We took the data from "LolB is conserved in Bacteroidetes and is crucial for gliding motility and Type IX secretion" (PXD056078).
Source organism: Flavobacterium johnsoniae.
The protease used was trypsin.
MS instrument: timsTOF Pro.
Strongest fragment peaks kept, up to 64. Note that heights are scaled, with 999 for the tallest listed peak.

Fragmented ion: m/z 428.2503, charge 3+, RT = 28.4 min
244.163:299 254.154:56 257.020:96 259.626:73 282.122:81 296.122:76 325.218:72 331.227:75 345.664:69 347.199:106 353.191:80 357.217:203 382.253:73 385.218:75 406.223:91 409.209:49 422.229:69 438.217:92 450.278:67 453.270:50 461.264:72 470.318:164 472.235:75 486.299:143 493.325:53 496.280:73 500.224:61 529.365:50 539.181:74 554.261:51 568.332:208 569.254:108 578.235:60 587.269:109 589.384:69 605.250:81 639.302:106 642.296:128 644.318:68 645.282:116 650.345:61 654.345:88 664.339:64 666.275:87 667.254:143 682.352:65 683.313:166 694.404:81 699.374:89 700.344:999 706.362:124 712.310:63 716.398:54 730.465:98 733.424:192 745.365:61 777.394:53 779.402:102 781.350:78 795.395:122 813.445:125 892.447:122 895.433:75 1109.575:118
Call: IKDLNDNILPK, 90%
PTMs: none; Formula: C57H99N15O18; Monoisotopic mass: 1281.7293 Da; Cleavages seen: 4 of 10; Precursor neutral mass: 1281.729 Da; Order not fixed by the main ion series: I1-D3, N5-D6, N7-L9, P10-K11
What each peak is: 244.163 -> y2, 357.217 -> b3, 453.270 -> b4-NH3, 682.352 -> b6-NH3, 699.374 -> b6, 795.395 -> b7-H2O, 813.445 -> y7